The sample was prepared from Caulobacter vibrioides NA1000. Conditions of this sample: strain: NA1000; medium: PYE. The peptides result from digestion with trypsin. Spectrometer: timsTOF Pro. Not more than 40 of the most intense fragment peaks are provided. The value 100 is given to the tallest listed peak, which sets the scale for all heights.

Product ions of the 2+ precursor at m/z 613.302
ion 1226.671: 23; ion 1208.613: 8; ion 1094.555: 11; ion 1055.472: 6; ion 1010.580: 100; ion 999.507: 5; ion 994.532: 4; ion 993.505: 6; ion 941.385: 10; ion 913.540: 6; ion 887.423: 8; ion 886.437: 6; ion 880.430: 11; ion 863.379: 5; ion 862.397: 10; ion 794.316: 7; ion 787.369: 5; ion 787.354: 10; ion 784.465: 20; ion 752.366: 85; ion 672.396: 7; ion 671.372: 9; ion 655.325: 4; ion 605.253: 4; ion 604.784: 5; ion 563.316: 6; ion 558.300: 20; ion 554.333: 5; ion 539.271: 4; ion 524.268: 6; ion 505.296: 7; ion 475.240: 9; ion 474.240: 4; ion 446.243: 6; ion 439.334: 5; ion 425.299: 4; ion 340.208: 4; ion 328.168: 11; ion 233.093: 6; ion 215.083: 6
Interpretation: MTLQPMTFEK
How sure: 0.99
Modified residues: none | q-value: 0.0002 | Precursor neutral mass: 1224.589 Da
Fragment matches: 215.083 b2-H2O, 233.093 b2, 328.168 b3-H2O, 446.243 a4, 474.240 b4, 524.268 y4, 539.271 y9-NH3^2+, 604.784 precursor-NH3^2+, 655.325 y5, 752.366 y6, 862.397 y7-H2O, 880.430 y7, 993.505 y8, 1094.555 y9